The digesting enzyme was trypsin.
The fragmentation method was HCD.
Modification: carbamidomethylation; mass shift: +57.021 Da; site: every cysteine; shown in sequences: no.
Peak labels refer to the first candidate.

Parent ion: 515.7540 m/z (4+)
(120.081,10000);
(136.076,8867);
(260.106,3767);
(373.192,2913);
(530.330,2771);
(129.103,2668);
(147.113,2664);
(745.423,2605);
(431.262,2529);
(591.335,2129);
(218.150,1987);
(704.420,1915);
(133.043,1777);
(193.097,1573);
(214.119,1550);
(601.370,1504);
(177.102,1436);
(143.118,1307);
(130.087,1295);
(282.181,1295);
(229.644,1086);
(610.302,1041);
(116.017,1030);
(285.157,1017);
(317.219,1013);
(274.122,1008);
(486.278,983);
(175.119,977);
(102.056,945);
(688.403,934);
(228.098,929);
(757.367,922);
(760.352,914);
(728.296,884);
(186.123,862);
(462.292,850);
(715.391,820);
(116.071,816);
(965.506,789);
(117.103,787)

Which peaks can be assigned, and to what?
ion	m/z
y1	147.113
y2	218.150
y3	317.219
y4	431.262
y5	530.330
y6	601.370
y7	688.403
y8	745.423
y10	965.506
b2	260.106
b3	373.192
b4	486.278
b7	760.352
y1-H2O	129.103
y1-NH3	130.087
internal VN-CO	186.123
internal VN	214.119
internal CL	274.122
internal AVN	285.157
F immonium	120.081
C(cam) immonium	133.043
Y immonium	136.076

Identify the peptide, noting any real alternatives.
VCLIGCGFSTGYGSAVNVAK (confident, 99%)

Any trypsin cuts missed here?
No, none.